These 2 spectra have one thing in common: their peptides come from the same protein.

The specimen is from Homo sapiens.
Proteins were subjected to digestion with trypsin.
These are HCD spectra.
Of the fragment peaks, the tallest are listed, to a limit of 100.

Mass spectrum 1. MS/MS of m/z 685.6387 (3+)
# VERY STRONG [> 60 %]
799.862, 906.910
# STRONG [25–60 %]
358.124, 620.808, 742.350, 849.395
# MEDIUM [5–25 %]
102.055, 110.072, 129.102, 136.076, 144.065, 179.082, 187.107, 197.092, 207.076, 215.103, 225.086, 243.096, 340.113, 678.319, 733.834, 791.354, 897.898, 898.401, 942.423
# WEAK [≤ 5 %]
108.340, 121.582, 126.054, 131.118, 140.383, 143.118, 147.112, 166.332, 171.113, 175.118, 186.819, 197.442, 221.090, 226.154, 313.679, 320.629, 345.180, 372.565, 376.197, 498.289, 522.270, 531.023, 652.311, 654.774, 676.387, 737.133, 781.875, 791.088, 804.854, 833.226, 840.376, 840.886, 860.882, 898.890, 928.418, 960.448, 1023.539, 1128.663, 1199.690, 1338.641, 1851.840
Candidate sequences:
* [Acetyl]-EADVDQDGRVNYEEFAR - high, 99%
Peaks accounted for:
- 175.118: y1
- 522.270: y4
- 928.418: y7
- 620.808: y10 2+
- 678.319: y11 2+
- 742.350: y12 2+
- 799.862: y13 2+
- 849.395: y14 2+
- 906.910: y15 2+
- 942.423: y16 2+
- 243.096: b2
- 358.124: b3
- 376.197: y3-NH3
- 733.834: y12-NH3 2+
- 791.354: y13-NH3 2+
- 840.886: y14-NH3 2+
- 897.898: y15-H2O 2+
- 898.401: y15-NH3 2+
- 225.086: b2-H2O
- 340.113: b3-H2O
- 144.065: a1
- 215.103: a2
- 102.055: imm E
- 136.076: imm Y

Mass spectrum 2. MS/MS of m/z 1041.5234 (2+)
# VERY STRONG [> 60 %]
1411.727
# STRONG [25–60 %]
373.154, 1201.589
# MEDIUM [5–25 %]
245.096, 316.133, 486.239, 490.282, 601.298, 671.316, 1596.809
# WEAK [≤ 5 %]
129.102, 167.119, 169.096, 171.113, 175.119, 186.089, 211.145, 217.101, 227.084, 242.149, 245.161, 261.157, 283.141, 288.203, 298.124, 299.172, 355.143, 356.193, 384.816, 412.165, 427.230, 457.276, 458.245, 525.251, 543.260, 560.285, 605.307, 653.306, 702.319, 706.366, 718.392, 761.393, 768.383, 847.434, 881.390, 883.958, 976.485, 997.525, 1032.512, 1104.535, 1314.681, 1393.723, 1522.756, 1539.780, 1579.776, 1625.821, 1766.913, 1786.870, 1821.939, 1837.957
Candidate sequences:
* [Acetyl]-AMAGLGQPLPQEELDAMIR - high, 99%
Peaks accounted for:
- 175.119: y1
- 288.203: y2
- 490.282: y4
- 605.307: y5
- 718.392: y6
- 847.434: y7
- 976.485: y8
- 1104.535: y9
- 1201.589: y10
- 601.298: y10 2+
- 1314.681: y11
- 1411.727: y12
- 706.366: y12 2+
- 1539.780: y13
- 1596.809: y14
- 1766.913: y16
- 883.958: y16 2+
- 1837.957: y17
- 245.096: b2
- 316.133: b3
- 373.154: b4
- 486.239: b5
- 543.260: b6
- 671.316: b7
- 1393.723: y12-H2O
- 1522.756: y13-NH3
- 761.393: y13-H2O 2+
- 1579.776: y14-NH3
- 227.084: b2-H2O
- 298.124: b3-H2O
- 355.143: b4-H2O
- 525.251: b6-H2O
- 653.306: b7-H2O
- 217.101: a2
- 458.245: a5
- 1032.512: p-H2O 2+
- 171.113: internal-GL
- 186.089: internal-GQ
- 211.145: internal-PL
- 242.149: internal-AGL
- 283.141: internal-GQP
- 299.172: internal-LGQ
- 356.193: internal-GLGQ

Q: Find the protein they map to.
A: Calmodulin-like protein 5 (CALML5, Q9NZT1).

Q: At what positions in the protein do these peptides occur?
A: AMAGLGQPLPQEELDAMIR (106-124), EADVDQDGRVNYEEFAR (125-141).

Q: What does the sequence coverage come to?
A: Of the 146 residues in the protein, the peptides cover 36, or 25%.